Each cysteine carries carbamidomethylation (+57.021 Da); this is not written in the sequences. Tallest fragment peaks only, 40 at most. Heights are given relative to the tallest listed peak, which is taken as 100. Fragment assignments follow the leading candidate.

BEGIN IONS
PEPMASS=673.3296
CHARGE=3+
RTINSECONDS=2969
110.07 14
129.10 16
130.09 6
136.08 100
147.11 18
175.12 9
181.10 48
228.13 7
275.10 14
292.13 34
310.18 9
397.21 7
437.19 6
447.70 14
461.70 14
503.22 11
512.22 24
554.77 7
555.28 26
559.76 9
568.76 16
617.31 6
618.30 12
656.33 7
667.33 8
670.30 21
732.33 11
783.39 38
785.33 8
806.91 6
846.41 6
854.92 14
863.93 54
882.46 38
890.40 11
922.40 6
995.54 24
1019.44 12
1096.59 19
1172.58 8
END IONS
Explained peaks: 147.11 = y1; 310.18 = y2; 397.21 = y3; 555.28 = y5; 670.30 = y6; 783.39 = y7; 882.46 = y8; 995.54 = y9; 1096.59 = y10; 806.91 = y15++; 863.93 = y17++; 292.13 = b2; 785.33 = b8; 922.40 = b9; 461.70 = b9++; 512.22 = b10++; 568.76 = b11++; 618.30 = b12++; 129.10 = y1-H2O; 130.09 = y1-NH3; 854.92 = y17-H2O++; 275.10 = b2-NH3; 503.22 = b10-H2O++; 559.76 = b11-H2O++; 667.33 = p-H2O+++; 110.07 = imm(H); 136.08 = imm(Y)
Rank 1: YQGGHNAGHTLVIDGTSYK
Assignment confidence: high
Mods: none
Molecular formula: C88H132N26O29
Calculated mass: 2016.9654 Da
Precursor error: +0.8 ppm
Bond coverage: 12 of 18
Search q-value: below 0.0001
Precursor neutral mass: 2016.967 Da
Order not fixed by the main ion series: Y1-Q2, H5-G8, G15-T16

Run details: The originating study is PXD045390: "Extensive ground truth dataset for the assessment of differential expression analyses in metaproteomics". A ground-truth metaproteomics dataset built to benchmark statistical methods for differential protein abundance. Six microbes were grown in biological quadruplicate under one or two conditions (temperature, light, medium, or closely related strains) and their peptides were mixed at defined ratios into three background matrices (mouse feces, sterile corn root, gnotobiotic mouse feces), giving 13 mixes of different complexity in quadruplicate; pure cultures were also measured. Digestion was done with trypsin. These are HCD spectra acquired on Orbitrap Exploris 480.